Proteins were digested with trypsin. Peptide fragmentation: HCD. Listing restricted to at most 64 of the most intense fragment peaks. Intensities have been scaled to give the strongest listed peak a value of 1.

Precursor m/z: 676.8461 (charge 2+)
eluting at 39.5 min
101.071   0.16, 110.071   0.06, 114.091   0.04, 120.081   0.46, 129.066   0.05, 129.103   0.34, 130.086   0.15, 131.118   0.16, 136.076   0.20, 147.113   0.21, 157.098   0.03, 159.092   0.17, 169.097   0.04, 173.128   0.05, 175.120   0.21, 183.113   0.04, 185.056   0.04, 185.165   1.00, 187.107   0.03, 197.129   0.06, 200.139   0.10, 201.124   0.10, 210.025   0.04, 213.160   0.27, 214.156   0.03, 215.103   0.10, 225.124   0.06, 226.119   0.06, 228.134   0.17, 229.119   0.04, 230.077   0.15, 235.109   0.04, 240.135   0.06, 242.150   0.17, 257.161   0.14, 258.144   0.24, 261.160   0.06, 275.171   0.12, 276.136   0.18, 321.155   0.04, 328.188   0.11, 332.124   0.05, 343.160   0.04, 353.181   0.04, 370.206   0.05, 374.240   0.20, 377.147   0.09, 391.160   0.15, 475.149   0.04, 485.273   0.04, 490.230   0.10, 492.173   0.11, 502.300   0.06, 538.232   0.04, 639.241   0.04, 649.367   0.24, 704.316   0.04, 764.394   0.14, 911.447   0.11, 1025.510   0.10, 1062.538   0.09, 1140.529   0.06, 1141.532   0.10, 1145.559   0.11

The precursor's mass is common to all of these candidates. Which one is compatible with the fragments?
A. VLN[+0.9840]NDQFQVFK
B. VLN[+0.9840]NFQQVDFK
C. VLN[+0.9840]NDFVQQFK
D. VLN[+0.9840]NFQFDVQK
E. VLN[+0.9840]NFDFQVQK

Choose E, VLN[+0.9840]NFDFQVQK. How many b and y ions match? 6 for A, 7 for B, 8 for C, 9 for D and 11 for E.

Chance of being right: 99%
Peak assignments:
147.11: y1+
275.17: y2+
374.24: y3+
502.30: y4+
649.37: y5+
764.39: y6+
1025.51: y8+
1140.53: y9+
213.16: b2+
328.19: b3+
704.32: b6+
129.10: y1-H2O+
130.09: y1-NH3+
257.16: y2-H2O+
258.14: y2-NH3+
485.27: y4-NH3+
185.17: a2+
200.14: QV-CO internal
201.12: LN[+0.9840]-CO internal
228.13: QV internal
229.12: LN[+0.9840] internal
230.08: N[+0.9840]N internal
276.14: FQ internal
343.16: LN[+0.9840]N internal
377.15: N[+0.9840]NF internal
391.16: DFQ internal
490.23: LN[+0.9840]NF internal
492.17: N[+0.9840]NFD internal
538.23: FDFQ internal
101.07: Q immonium
120.08: F immonium